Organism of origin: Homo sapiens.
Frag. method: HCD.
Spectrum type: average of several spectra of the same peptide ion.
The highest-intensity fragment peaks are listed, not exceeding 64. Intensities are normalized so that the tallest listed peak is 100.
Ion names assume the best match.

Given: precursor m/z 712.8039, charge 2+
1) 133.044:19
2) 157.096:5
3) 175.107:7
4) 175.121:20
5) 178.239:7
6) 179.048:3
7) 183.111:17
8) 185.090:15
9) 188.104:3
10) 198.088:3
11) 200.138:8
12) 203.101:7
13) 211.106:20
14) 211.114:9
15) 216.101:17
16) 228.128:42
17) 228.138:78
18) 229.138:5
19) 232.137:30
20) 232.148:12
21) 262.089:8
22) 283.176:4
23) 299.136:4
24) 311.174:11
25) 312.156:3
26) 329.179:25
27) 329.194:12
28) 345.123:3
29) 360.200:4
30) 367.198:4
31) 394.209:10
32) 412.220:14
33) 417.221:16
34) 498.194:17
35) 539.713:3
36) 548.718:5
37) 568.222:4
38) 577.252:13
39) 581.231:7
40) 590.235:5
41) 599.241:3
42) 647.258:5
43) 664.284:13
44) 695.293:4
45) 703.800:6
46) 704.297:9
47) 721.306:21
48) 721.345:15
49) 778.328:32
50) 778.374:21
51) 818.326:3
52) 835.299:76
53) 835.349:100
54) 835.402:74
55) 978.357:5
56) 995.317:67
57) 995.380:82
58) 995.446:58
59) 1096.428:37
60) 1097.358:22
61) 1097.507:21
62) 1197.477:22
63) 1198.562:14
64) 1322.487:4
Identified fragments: 175.12 = y1 +R, 360.20 = y3 +QG, 417.22 = y4 +G, 577.25 = y5 +C(cam), 664.28 = y6 +S, 721.31 = y7 +G, 778.33 = y8 +G, 835.35 = y9 +G, 995.38 = y10 +C(cam), 498.19 = y10²⁺, 1096.43 = y11 +T, 548.72 = y11²⁺, 1197.48 = y12 +T, 599.24 = y12²⁺, 228.14 = b2 +LN, 329.18 = b3 +T, 818.33 = y9-NH3, 978.36 = y10-NH3, 539.71 = y11-H2O²⁺, 590.24 = y12-H2O²⁺, 211.11 = b2-NH3, 311.17 = b3-H2O, 312.16 = b3-NH3, 412.22 = b4-H2O, 200.14 = a2, 703.80 = precursor-H2O²⁺, 175.11 = internal TT-CO, 185.09 = internal TT-H2O, 188.10 = internal NT-CO, 198.09 = internal NT-H2O, 203.10 = internal TT, 216.10 = internal NT, 262.09 = internal TC(cam), 133.04 = immonium C(cam), 229.14 = b2 13C, 704.30 = precursor-H2O²⁺ 13C
Peptide call: LNTTC(cam)GGGSC(cam)GQGR, probability 99%
Matched intensity: 54% | Cleavages seen: 11 of 13 | Organism: Homo sapiens